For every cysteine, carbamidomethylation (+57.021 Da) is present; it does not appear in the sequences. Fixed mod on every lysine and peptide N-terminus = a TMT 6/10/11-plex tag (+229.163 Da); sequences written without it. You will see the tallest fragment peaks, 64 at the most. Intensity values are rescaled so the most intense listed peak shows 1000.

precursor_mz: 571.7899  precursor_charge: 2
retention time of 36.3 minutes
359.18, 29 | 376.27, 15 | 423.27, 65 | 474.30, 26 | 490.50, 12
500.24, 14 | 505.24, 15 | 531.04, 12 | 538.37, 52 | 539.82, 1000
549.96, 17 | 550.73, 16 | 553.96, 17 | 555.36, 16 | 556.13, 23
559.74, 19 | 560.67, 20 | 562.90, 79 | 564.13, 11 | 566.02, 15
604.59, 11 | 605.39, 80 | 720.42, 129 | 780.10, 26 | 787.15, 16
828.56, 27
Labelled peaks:
y3+: 423.27
y4+: 538.37
precursor-H2O++: 562.90
b3+: 605.39
b4+: 720.42
Putative peptide: FIDDTM(+15.99)R
ID confidence: almost certain
Modified residues: oxidation on M6 | Chemical formula: C46[13C]4H80N11[15N]O16S | Calculated monoisotopic mass: 1141.5641 Da | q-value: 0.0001 | Precursor neutral mass: 1141.565 Da

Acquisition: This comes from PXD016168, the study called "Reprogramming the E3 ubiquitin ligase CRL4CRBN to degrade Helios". The sample material stems from Homo sapiens. Proteolytic enzyme: trypsin. These are CID spectra acquired on Orbitrap Fusion Lumos. Fragment masses are of low resolution, good to about 0.5 m/z.